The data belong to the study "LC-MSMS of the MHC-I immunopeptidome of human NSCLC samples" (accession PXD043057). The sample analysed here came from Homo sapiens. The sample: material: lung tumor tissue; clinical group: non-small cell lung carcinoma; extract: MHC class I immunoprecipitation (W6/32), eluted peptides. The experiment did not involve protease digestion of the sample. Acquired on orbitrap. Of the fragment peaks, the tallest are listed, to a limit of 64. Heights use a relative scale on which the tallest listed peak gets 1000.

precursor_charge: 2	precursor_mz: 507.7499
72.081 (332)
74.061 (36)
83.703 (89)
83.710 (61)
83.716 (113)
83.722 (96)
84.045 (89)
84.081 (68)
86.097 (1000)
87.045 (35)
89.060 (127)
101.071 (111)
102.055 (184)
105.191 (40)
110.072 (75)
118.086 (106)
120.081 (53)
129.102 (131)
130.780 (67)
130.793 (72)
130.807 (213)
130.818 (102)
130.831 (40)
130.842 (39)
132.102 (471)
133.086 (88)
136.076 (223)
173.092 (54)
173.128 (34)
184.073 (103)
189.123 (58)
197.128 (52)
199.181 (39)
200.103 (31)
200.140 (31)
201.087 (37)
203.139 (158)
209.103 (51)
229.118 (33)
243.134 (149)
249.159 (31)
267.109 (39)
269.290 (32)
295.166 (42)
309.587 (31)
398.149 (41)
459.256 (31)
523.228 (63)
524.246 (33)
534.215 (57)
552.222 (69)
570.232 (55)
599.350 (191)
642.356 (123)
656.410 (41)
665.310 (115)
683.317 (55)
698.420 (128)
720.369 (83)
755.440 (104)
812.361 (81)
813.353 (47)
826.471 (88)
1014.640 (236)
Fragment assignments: {"86.097": "Imm-L/I", "132.102": "y1", "102.055": "a1", "203.139": "y2", "665.310": "b6-H2O", "84.045": "Imm-E-H2O", "812.361": "b7", "110.072": "Imm-H", "552.222": "b5-H2O", "683.317": "b6", "570.232": "b5", "398.149": "b3", "267.109": "b2", "74.061": "Imm-T"}
Best hit: EHMATIEAL 99%
Modifications: none
Calculated mass: 1013.4852 Da
Mass error: +0.1 ppm
Explained intensity: 37%
Bond coverage: 6 of 8
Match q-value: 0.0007
Taxon: Homo sapiens
Neutral mass: 1013.485 Da